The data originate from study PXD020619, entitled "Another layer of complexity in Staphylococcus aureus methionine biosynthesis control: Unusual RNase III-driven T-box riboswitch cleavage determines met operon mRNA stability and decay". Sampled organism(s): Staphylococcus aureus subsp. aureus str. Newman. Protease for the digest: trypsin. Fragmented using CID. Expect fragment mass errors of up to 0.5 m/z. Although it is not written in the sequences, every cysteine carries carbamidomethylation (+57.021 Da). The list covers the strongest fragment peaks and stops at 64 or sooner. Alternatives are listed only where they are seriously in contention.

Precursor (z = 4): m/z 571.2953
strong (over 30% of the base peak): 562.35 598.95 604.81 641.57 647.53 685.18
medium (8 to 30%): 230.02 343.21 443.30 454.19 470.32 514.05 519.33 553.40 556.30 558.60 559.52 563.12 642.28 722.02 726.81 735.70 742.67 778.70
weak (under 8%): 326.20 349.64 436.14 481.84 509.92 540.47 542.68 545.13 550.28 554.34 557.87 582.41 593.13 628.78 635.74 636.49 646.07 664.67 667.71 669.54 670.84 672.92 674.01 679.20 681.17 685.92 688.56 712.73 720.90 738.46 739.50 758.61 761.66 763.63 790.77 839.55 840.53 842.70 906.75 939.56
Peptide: DNLQQQLDANEQK[Label:13C(6)15N(2)]IEEGK[Label:13C(6)15N(2)]R[Label:13C(6)15N(4)]
Certainty: near certain
Molecular formula: C74[13C]18H154N22[15N]8O36
Calculated monoisotopic mass: 2281.1509 Da
Explained intensity: 38%
Bonds covered: 6 of 18
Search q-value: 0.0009
Ions assigned: 685.18 y17³⁺; 647.53 y16³⁺; 604.81 y15³⁺; 722.02 y12²⁺; 519.33 y13³⁺; 514.05 b9²⁺; 343.21 b3; 778.70 y13²⁺; 454.19 b4-NH3; 230.02 b2; 840.53 b7; 628.78 y10²⁺